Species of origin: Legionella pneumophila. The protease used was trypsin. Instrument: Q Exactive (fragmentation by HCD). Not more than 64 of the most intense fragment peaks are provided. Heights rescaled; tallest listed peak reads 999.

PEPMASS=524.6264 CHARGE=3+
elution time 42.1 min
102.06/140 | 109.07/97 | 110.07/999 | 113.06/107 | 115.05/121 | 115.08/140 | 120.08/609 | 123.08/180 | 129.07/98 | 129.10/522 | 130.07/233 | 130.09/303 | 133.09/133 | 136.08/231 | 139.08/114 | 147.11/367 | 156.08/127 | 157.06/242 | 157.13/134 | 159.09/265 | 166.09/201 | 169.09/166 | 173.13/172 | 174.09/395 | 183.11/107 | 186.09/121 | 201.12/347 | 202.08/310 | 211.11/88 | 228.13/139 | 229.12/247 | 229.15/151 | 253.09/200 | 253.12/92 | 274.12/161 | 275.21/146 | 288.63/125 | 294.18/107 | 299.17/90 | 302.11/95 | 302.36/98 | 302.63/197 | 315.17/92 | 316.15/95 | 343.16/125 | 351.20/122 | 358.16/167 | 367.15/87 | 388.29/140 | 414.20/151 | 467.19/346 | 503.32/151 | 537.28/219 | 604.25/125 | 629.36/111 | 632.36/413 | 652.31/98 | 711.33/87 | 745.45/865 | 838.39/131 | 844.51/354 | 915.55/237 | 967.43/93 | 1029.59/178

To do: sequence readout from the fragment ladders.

A precursor at m/z 524.6264 with charge 3+ means a neutral mass of 1570.857 Da.

y series (read from the C-terminus; start 19.018, water plus a proton):
y1 147.11: +128.09 = K
y2 275.21: +128.10 = K
y3 388.29: +113.08 = L/I
y4 503.32: +115.03 = D
y5 632.36: +129.04 = E
y6 745.45: +113.09 = L/I
y7 844.51: +99.06 = V
y8 915.55: +71.04 = A
y9 1029.59: +114.04 = N
Gap from the last y ion to MH+: 542.27 = a gap (residues unknown)

b series, N-terminal residue first, counted from a proton (1.007):
b2 202.08: +201.07 = a gap that fits N + S (order open)
b3 315.17: +113.09 = L/I

The complement of y 1029.59 lies 228.11 from b 315.17: a gap that fits D + L/I, or E + V, or M + P (order open)

Putting the steps together: [201.07]L[228.11]NAVLEDLKK. This is not a full sequence. I and L are not distinguished.

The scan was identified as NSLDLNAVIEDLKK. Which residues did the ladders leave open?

- NS: calculated 201.075, observed 201.07
- DL: calculated 228.111, observed 228.11
Peptide mass: 1570.857 Da (calculated).

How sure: confident, 99%
Ions assigned:
745.45 → y6
129.10 → y1-H2O
632.36 → y5
174.09 → a2
147.11 → y1
844.51 → y7
202.08 → b2
130.09 → y1-NH3
915.55 → y8
1029.59 → y9
358.16 → int(IED)
414.20 → int(DLNA)
503.32 → y4
275.21 → y2
388.29 → y3
102.06 → imm. E
343.16 → int(DLN)
629.36 → y11++
316.15 → int(SLD)
315.17 → b3
299.17 → int(LNA)
711.33 → b7-NH3